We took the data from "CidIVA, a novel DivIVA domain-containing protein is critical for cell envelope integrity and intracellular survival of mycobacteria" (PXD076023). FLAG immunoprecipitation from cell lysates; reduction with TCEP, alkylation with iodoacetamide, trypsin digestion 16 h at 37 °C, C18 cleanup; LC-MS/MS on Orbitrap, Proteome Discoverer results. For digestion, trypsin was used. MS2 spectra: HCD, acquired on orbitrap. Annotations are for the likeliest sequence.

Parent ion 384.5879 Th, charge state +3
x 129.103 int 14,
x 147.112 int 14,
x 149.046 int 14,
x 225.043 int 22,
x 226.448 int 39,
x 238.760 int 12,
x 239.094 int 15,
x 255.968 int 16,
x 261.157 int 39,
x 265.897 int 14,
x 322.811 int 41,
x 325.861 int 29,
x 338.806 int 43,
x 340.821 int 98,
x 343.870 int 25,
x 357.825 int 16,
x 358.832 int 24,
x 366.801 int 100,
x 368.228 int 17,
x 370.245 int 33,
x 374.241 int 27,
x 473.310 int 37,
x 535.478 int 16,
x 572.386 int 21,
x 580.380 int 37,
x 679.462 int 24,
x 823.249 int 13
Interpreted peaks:
ion	m/z
y1	147.11
y3	261.16
y4	374.24
y5	473.31
y6	572.39
b4	370.25
b6	580.38
b7	679.46
y1-18	129.10
Possible peptides:
1. KAGIPLVVLGGK [firm, 99%]
Mods: none | Calculated mass: 1150.7438 Da | Bonds covered: 6 of 11 | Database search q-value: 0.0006 | Neutral mass: 1150.742 Da | Residues whose order the peaks leave open: K1-I4, P5-L6